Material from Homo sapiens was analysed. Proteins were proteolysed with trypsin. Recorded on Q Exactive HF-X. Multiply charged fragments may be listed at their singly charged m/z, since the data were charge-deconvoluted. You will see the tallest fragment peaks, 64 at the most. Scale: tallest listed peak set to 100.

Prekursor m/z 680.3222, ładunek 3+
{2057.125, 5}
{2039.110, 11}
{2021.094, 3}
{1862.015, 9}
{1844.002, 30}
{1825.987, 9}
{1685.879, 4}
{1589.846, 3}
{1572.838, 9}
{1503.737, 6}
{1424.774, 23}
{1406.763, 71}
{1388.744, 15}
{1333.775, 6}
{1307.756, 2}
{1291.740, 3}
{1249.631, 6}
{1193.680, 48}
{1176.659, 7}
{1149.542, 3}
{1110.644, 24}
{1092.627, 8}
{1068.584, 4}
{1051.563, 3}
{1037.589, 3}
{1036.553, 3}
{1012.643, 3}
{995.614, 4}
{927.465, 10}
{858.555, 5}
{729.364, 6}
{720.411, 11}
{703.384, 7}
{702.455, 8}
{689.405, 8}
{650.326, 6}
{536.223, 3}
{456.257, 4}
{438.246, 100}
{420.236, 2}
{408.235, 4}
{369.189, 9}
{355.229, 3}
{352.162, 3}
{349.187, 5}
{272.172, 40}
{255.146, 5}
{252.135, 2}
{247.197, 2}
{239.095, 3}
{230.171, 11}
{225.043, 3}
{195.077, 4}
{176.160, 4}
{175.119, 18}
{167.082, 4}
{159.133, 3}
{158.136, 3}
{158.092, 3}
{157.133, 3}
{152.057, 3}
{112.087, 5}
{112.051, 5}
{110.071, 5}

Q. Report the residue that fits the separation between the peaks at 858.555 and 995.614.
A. Gap of 137.059 observed, consistent with residue mass 137.059 for histidine (H).

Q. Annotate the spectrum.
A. {"175.119": "y1", "272.172": "y2", "536.223": "y4", "702.455": "b2", "858.555": "b3", "995.614": "b4", "1110.644": "b5", "1503.737": "b8", "158.092": "y1-NH3", "255.146": "y2-NH3", "438.246": "y4-H3PO4", "650.326": "y6-H3PO4", "1092.627": "b5-H2O", "1193.680": "b6-H3PO4", "703.384": "b8-H3PO4++", "110.071": "immonium H", "112.087": "immonium R-NH3", "230.171": "tag ion"}

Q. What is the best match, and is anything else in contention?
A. [TMT6plex]-K[TMT6plex]DRHDT[Phospho]PDPS[Phospho]PR, 99%

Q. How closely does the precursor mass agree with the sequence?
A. The theoretical value, m/z 680.3219, yields a relative error of +0.4 ppm.

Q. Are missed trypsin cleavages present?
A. 2: after K1 and R3.